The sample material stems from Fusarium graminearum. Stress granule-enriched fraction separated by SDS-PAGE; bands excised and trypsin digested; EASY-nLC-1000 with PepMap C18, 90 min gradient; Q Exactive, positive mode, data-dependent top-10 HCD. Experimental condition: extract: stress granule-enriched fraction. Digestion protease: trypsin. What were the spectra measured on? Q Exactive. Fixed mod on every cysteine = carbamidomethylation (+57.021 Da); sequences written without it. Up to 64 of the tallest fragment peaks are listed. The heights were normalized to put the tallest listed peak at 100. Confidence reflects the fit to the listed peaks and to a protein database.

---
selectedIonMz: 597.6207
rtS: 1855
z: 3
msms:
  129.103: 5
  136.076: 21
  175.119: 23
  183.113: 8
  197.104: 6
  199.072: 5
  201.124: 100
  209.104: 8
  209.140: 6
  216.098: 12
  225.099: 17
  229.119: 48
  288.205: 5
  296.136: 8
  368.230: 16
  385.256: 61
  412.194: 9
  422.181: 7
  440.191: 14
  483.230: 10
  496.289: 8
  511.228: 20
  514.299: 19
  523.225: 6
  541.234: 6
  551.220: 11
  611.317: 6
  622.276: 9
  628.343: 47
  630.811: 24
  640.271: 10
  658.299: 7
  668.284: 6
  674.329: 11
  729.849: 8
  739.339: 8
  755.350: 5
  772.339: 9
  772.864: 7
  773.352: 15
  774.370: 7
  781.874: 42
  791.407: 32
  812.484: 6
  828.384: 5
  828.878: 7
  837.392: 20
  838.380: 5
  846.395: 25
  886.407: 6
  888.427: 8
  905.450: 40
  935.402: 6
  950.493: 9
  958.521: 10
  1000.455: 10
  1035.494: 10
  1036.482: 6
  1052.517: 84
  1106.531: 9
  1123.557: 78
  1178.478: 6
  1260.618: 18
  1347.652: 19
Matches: {"VESQSHAFNYNEPLR": "99%"}
Monoisotopic mass: 1789.8384 Da; Backbone bonds with an ion: 13 of 14; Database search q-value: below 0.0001; Protein match: Proteasome alpha-type subunits domain-containing protein (FUG_LOCUS356133, A0A4E9EDL1); Position in protein: 85-99; Taxon: Gibberella zeae; Stretches of unproven order: S3-Q4
Peak labels: 136.076 Y immonium, 175.119 y1, 197.104 internal SH-CO, 201.124 a2, 209.104 internal HA, 216.098 internal SQ, 225.099 internal SH, 229.119 b2, 288.205 y2, 296.136 internal SHA, 368.230 y3-NH3, 385.256 y3, 440.191 internal SQSH, 496.289 y4-H2O, 514.299 y4, 611.317 y5-NH3, 628.343 y5, 630.811 y10^2, 674.329 y11^2, 729.849 y12-NH3^2, 739.339 b7, 772.864 y13-H2O^2, 781.874 y13^2, 791.407 y6, 837.392 y14-H2O^2, 846.395 y14^2, 886.407 b8, 888.427 y7-NH3, 905.450 y7, 1000.455 b9, 1035.494 y8-NH3, 1052.517 y8, 1106.531 y9-NH3, 1123.557 y9, 1260.618 y10, 1347.652 y11